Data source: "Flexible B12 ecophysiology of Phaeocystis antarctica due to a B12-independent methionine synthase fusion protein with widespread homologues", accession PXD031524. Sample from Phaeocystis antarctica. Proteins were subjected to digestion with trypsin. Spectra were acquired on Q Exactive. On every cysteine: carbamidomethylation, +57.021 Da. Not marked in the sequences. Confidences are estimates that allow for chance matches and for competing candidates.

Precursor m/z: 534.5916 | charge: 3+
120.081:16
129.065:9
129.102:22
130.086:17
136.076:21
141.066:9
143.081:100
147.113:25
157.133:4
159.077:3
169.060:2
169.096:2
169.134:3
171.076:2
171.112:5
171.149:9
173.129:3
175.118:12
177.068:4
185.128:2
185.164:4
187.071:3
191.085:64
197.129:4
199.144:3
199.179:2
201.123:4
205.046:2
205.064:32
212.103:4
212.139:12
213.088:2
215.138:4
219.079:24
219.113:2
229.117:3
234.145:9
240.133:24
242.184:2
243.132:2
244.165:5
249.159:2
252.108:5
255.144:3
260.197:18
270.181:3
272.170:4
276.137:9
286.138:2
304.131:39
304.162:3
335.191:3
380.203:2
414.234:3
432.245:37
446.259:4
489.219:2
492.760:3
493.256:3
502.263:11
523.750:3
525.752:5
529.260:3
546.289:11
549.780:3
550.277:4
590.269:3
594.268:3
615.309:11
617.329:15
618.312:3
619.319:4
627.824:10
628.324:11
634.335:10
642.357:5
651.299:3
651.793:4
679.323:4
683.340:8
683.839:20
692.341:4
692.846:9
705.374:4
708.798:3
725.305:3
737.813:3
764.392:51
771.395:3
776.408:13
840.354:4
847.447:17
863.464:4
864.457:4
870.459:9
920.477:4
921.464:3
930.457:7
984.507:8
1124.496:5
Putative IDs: {"SMEGVNHAAATSGEIK": 0.99}
Modified residues: none | Monoisotopic mass: 1600.7515 Da | Mass error: +0.9 ppm | Share of listed intensity explained: 32% | Bonds covered: 11 of 15 | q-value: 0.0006 | Protein: Ribulose bisphosphate carboxylase large chain (rbcL, G9FID8) | Residues: 225-240 | Organism: Phaeocystis antarctica | Observed mass: 1600.753 Da | Cleavage: one end was not made by the enzyme
Peak assignments:
mz,ion
147.113,y1
260.197,y2
446.259,y4
634.335,y6
705.374,y7
776.408,y8
847.447,y9
984.507,y10
492.760,y10^2
549.780,y11^2
627.824,y13^2
692.341,y14^2
219.079,b2
129.102,y1-H2O
130.086,y1-NH3
242.184,y2-H2O
619.319,y13-NH3^2
683.340,y14-H2O^2
683.839,y14-NH3^2
191.085,a2
286.138,EGV internal
550.277,y11^2+i
628.324,y13^2+i